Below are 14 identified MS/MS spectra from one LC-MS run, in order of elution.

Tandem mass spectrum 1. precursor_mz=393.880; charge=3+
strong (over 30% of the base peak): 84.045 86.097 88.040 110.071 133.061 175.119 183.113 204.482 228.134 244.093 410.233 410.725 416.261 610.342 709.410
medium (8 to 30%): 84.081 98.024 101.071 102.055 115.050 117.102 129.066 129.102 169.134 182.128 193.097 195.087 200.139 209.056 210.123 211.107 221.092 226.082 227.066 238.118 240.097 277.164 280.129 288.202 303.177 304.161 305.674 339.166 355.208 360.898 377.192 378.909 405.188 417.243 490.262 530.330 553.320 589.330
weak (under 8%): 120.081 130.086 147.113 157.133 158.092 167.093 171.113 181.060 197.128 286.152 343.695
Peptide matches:
#1 DQVQVGHLQR (very high, 99%)
Marked peaks:
mz,ion
175.119,y1
303.177,y2
416.261,y3
553.320,y4
277.164,y4++
610.342,y5
305.674,y5++
709.410,y6
355.208,y6++
244.093,b2
158.092,y1-NH3
286.152,y2-NH3
410.725,y7-NH3++
226.082,b2-H2O
227.066,b2-NH3
88.040,a1
167.093,internal GH-CO
195.087,internal GH
200.139,internal QV-CO
228.134,internal QV
84.045,immonium Q-NH3
86.097,immonium L/I
101.071,immonium Q
110.071,immonium H

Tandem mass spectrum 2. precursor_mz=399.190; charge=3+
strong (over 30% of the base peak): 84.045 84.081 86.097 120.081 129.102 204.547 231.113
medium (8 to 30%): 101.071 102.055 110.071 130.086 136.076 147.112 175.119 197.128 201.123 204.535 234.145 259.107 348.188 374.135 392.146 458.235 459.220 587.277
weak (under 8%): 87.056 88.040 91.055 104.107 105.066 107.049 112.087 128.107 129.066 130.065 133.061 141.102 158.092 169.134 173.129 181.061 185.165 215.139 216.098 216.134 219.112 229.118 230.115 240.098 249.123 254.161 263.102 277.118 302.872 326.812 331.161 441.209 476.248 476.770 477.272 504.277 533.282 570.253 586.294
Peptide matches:
#1 EFDISQQNSK (very high, 99%)
Marked peaks:
mz,ion
147.112,y1
234.145,y2
348.188,y3
476.248,y4
277.118,b2
392.146,b3
129.102,y1-H2O
130.086,y1-NH3
216.134,y2-H2O
331.161,y3-NH3
458.235,y4-H2O
459.220,y4-NH3
230.115,y4-NH3++
586.294,y5-H2O
587.277,y5-NH3
259.107,b2-H2O
374.135,b3-H2O
102.055,a1
249.123,a2
173.129,internal IS-CO
201.123,internal IS
216.098,internal SQ
229.118,internal DI
263.102,internal FD
84.045,immonium E-H2O
84.081,immonium K-NH3
86.097,immonium L/I
87.056,immonium N
88.040,immonium D
101.071,immonium Q
120.081,immonium F

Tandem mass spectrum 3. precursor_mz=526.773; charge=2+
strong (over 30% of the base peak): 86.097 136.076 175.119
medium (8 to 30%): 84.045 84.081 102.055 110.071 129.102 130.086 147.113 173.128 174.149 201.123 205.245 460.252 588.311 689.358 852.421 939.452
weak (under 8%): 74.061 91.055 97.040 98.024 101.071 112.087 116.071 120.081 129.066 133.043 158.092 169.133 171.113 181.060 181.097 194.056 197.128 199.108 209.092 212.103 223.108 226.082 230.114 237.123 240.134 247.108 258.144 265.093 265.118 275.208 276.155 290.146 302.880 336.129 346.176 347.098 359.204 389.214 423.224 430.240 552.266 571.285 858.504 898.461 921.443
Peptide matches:
#1 ISYTQAVDR (very high, 99%)
Marked peaks:
mz,ion
175.119,y1
290.146,y2
389.214,y3
460.252,y4
588.311,y5
689.358,y6
852.421,y7
939.452,y8
201.123,b2
158.092,y1-NH3
571.285,y5-NH3
921.443,y8-H2O
346.176,b3-H2O
173.128,a2
171.113,internal AV
212.103,internal TQ-H2O
230.114,internal TQ
237.123,internal YT-CO
247.108,internal YT-H2O
265.118,internal YT
74.061,immonium T
84.045,immonium Q-NH3
86.097,immonium L/I
101.071,immonium Q
112.087,immonium R-NH3
136.076,immonium Y

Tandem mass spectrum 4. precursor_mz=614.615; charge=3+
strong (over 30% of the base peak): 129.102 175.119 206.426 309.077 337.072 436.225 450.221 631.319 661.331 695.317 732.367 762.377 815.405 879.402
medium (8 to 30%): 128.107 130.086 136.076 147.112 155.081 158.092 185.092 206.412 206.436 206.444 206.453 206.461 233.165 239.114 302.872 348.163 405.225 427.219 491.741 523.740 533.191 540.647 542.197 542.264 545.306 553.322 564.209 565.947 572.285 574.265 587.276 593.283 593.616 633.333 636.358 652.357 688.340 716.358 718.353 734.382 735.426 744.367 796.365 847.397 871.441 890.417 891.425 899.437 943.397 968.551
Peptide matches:
#1 FDRLETHM[Oxidation]TPEM[Oxidation]FR (high, 90%)
Marked peaks:
mz,ion
175.119,y1
695.317,y5
348.163,y5++
796.365,y6
943.397,y7
661.331,b5
762.377,b6
899.437,b7
450.221,b7++
523.740,b8++
574.265,b9++
158.092,y1-NH3
405.225,y3-CH4SO
631.319,y5-CH4SO
732.367,y6-CH4SO
879.402,y7-CH4SO
744.367,b6-H2O
633.333,a5
734.382,a6
871.441,a7
593.283,prec-CH4SO+++
593.616,prec-CH4SO+++ 13C

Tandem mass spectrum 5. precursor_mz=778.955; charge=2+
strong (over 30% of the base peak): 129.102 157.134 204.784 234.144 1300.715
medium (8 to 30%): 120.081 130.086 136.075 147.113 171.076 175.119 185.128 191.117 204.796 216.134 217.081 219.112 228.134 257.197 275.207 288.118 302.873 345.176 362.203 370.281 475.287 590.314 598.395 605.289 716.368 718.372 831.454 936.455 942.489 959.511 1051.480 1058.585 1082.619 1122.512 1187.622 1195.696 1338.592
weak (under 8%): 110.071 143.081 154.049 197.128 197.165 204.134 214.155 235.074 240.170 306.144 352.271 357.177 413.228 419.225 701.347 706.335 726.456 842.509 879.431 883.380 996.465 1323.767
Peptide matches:
#1 KKLEVQLQDLQSK (very high, 99%)
Marked peaks:
mz,ion
147.113,y1
234.144,y2
362.203,y3
475.287,y4
590.314,y5
718.372,y6
831.454,y7
959.511,y8
1058.585,y9
1187.622,y10
1300.715,y11
257.197,b2
370.281,b3
598.395,b5
726.456,b6
1082.619,b9
1195.696,b10
1323.767,b11
129.102,y1-H2O
130.086,y1-NH3
216.134,y2-H2O
345.176,y3-NH3
701.347,y6-NH3
942.489,y8-NH3
240.170,b2-NH3
352.271,b3-H2O
357.177,internal EVQ
Another precursor seems to contribute: FASEANGYQDNIAR, 2+, precursor 778.36. Ions: y1 175.119, b2 219.112, b3 306.144, y6 716.368, y7 879.431, y8 936.455

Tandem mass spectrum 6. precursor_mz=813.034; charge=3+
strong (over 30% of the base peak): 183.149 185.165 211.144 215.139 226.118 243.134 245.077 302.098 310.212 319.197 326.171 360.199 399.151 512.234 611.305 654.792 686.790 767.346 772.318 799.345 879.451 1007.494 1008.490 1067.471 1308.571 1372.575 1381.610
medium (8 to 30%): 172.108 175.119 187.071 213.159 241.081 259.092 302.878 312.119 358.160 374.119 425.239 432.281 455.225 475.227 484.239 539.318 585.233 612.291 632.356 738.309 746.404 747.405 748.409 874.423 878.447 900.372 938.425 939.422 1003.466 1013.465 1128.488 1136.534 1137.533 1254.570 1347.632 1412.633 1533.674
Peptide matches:
#1 DADPLVTGAPGAPM[Oxidation]DLQC[Carbamidomethyl]HDANR (very high, 99%)
Marked peaks:
mz,ion
175.119,y1
360.199,y3
475.227,y4
612.291,y5
772.318,y6
900.372,y7
1013.465,y8
1128.488,y9
1372.575,y11
686.790,y11++
799.345,y14++
187.071,b2
302.098,b3
399.151,b4
512.234,b5
611.305,b6
1308.571,y11-CH4SO
654.792,y11-CH4SO++
767.346,y14-CH4SO++
484.239,a5
226.118,internal GAP
310.212,internal PLV
326.171,internal DPL
425.239,internal DPLV
539.318,internal PLVTGA
585.233,internal PGAPM[Oxidation]D

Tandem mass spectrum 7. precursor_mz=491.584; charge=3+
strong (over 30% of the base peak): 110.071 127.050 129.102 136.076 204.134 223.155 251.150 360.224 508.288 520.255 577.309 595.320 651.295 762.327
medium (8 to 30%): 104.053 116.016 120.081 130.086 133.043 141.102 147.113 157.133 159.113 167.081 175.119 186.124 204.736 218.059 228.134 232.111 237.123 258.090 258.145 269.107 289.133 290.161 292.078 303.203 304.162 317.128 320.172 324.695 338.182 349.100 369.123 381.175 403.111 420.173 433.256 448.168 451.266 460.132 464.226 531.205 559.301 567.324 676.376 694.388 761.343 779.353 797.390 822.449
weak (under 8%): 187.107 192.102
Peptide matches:
#1 HLSLGSVQMC[Carbamidomethyl]GVGK (very high, 99%)
Marked peaks:
mz,ion
147.113,y1
204.134,y2
303.203,y3
360.224,y4
520.255,y5
651.295,y6
779.353,y7
251.150,b2
338.182,b3
451.266,b4
508.288,b5
595.320,b6
694.388,b7
822.449,b8
129.102,y1-H2O
130.086,y1-NH3
186.124,y2-H2O
187.107,y2-NH3
762.327,y7-NH3
320.172,b3-H2O
433.256,b4-H2O
577.309,b6-H2O
676.376,b7-H2O
223.155,a2
567.324,a6
218.059,internal C[Carbamidomethyl]G
228.134,internal VQ
258.145,internal SLG
292.078,internal MC[Carbamidomethyl]
317.128,internal C[Carbamidomethyl]GV
349.100,internal MC[Carbamidomethyl]G
448.168,internal MC[Carbamidomethyl]GV
104.053,immonium M
110.071,immonium H
133.043,immonium C(cam)

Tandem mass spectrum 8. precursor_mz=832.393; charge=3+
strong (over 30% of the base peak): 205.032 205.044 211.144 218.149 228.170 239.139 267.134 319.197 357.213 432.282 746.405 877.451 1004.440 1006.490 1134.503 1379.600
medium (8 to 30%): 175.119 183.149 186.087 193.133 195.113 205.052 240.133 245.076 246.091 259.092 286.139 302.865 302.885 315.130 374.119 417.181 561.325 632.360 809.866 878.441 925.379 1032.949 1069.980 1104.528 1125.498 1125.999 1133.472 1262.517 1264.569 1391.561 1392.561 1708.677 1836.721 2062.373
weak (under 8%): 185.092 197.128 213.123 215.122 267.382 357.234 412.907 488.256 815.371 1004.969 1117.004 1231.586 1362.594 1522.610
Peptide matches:
#1 VKEMTERLEDEEEMNAELTAK (very high, 99%)
Marked peaks:
mz,ion
218.149,y2
319.197,y3
432.282,y4
561.325,y5
632.360,y6
746.405,y7
877.451,y8
1006.490,y9
1264.569,y11
1379.600,y12
1069.980,y18++
1134.503,y19++
228.170,b2
357.213,b3
488.256,b4
1231.586,b10
809.866,b13++
1125.498,y19-H2O++
1125.999,y19-NH3++
211.144,b2-NH3
186.087,internal NA
245.076,internal ED
246.091,internal MN
259.092,internal EE
315.130,internal NAE
374.119,internal EDE

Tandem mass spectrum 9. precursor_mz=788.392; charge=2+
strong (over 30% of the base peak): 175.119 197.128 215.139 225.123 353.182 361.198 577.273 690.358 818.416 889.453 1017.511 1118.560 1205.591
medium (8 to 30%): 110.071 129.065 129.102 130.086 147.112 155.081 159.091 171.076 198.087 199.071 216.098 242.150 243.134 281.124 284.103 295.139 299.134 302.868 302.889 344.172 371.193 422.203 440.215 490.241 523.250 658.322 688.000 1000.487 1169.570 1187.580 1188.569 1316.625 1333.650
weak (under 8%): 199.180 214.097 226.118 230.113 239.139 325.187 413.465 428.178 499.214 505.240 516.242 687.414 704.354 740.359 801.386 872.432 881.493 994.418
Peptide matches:
#1 ELQSTQAQLSEWR (very high, 99%)
Marked peaks:
mz,ion
175.119,y1
361.198,y2
490.241,y3
577.273,y4
690.358,y5
818.416,y6
889.453,y7
1017.511,y8
1118.560,y9
1205.591,y10
1333.650,y11
243.134,b2
371.193,b3
344.172,y2-NH3
801.386,y6-NH3
872.432,y7-NH3
1000.487,y8-NH3
1187.580,y10-H2O
1188.569,y10-NH3
1316.625,y11-NH3
658.322,y11-H2O++
225.123,b2-H2O
353.182,b3-H2O
440.215,b4-H2O
740.359,b7-H2O
215.139,a2
198.087,internal QS-H2O
216.098,internal QS
230.113,internal TQ
242.150,internal LQ
516.242,internal LSEW
159.091,immonium W

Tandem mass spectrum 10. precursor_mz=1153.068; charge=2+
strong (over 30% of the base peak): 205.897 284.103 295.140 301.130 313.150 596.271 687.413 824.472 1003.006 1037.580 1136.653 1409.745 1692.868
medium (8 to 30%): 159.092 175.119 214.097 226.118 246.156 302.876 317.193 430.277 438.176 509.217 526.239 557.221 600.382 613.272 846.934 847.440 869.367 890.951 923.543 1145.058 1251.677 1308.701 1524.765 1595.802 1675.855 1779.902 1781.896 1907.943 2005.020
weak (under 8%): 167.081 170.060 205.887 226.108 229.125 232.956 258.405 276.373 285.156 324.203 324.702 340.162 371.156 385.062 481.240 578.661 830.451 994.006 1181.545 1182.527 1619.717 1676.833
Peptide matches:
#1 WNPGASPADTGDVNVHSGIIAAR (very high, 99%)
Marked peaks:
mz,ion
175.119,y1
246.156,y2
317.193,y3
430.277,y4
600.382,y6
687.413,y7
824.472,y8
923.543,y9
1037.580,y10
1136.653,y11
1251.677,y12
1308.701,y13
1409.745,y14
1524.765,y15
1595.802,y16
1692.868,y17
846.934,y17++
1779.902,y18
1907.943,y20
2005.020,y21
1003.006,y21++
301.130,b2
526.239,b5
613.272,b6
994.006,y21-H2O++
284.103,b2-NH3
438.176,b4-NH3
509.217,b5-NH3
226.118,internal PGA
313.150,internal PGAS
340.162,internal NPGA
371.156,internal SPAD
481.240,internal PGASPA
557.221,internal PADTGD
159.092,immonium W
847.440,y17++ 13C

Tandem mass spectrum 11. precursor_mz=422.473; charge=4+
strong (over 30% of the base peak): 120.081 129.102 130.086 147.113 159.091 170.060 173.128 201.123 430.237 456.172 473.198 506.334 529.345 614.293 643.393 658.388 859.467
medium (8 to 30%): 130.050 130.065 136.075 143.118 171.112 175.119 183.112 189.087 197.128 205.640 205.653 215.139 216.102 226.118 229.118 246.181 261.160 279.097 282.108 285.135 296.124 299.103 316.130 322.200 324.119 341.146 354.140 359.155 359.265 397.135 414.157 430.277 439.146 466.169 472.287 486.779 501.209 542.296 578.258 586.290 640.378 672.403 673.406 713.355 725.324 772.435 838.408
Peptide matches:
#1 NDKDIELSEHFLVK (very high, 99%)
Marked peaks:
mz,ion
147.113,y1
246.181,y2
359.265,y3
506.334,y4
643.393,y5
322.200,y5++
215.139,y5+++
772.435,y6
859.467,y7
430.237,y7++
486.779,y8++
473.198,b4
129.102,y1-H2O
130.086,y1-NH3
542.296,y9-H2O++
341.146,b3-NH3
456.172,b4-NH3
285.135,b5-NH3++
354.140,internal SEH
359.155,internal DKD
501.209,internal SEHF
120.081,immonium F

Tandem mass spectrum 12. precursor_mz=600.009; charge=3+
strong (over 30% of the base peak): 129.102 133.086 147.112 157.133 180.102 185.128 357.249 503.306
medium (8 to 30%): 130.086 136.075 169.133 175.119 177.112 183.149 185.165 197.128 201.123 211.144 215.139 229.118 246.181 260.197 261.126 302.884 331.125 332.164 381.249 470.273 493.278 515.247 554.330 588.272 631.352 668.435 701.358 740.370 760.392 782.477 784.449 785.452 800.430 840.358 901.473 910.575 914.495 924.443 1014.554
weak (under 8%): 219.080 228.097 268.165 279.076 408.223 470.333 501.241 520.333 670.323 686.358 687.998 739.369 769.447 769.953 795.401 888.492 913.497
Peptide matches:
#1 LM[Oxidation]ALSNEIKNPTIPLK (very high, 99%)
Marked peaks:
mz,ion
147.112,y1
260.197,y2
357.249,y3
470.333,y4
668.435,y6
782.477,y7
910.575,y8
769.447,y14++
261.126,b2
332.164,b3
129.102,y1-H2O
130.086,y1-NH3
197.128,b2-CH4SO
268.165,b3-CH4SO
381.249,b4-CH4SO
331.125,internal SNE
769.953,y14++ 13C

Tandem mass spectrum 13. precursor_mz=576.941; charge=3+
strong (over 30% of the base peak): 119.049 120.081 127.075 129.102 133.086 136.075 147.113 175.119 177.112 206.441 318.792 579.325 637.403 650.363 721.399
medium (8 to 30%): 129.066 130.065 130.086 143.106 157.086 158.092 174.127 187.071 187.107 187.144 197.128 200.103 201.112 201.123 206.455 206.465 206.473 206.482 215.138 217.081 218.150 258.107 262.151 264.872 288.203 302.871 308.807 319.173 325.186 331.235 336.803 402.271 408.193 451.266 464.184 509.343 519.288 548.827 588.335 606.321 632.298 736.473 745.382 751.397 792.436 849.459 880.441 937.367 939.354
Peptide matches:
#1 TDAQMADFGAAAQYLR (very high, 99%)
Marked peaks:
mz,ion
175.119,y1
288.203,y2
451.266,y3
579.325,y4
650.363,y5
721.399,y6
792.436,y7
849.459,y8
217.081,b2
937.367,b9
158.092,y1-NH3
200.103,internal GAA
120.081,immonium F
136.075,immonium Y

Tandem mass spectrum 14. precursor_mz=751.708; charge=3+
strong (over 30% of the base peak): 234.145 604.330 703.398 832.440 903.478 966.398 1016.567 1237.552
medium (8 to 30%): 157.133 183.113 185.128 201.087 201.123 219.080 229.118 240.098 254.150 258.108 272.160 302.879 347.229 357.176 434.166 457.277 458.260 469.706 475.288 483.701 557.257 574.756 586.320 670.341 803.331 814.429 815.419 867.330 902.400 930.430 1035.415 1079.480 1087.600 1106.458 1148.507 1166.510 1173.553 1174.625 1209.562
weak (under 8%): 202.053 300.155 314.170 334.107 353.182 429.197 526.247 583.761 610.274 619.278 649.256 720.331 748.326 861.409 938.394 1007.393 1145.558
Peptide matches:
#1 AM[Oxidation]DFDRDVLSALAEVEQLSK (very high, 99%)
Marked peaks:
mz,ion
234.145,y2
347.229,y3
475.288,y4
604.330,y5
703.398,y6
832.440,y7
903.478,y8
1016.567,y9
1087.600,y10
1174.625,y11
219.080,b2
334.107,b3
867.330,b7
434.166,b7++
966.398,b8
483.701,b8++
1079.480,b9
1166.510,b10
583.761,b10++
1237.552,b11
619.278,b11++
457.277,y4-H2O
458.260,y4-NH3
586.320,y5-H2O
814.429,y7-H2O
815.419,y7-NH3
803.331,b7-CH4SO
902.400,b8-CH4SO
1148.507,b10-H2O
574.756,b10-H2O++
1173.553,b11-CH4SO
610.274,b11-H2O++
1209.562,a11
157.133,internal AL-CO
183.113,internal LS-H2O
185.128,internal AL
201.087,internal AE
201.123,internal LS
229.118,internal EV
240.098,internal EQ-H2O
254.150,internal LSA-H2O
258.108,internal EQ
272.160,internal LSA
300.155,internal AEV
314.170,internal LAE
357.176,internal VEQ
429.197,internal AEVE

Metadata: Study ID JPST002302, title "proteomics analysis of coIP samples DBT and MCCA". Biological source: Mus musculus. Co-immunoprecipitation proteomics from mouse hearts to examine interaction partners of BCKDH complex component DBT and of MCCA in wild type versus mitolnc-deficient mice. Specific antibody pull-downs are compared with IgG control pull-downs, with three biological replicates per group, each analysed as several runs. The sample: genotype: wild type; treatment: IgG control pull-down. The proteins had been digested by trypsin. For these measurements the instrument was Q Exactive and fragmentation was done by HCD.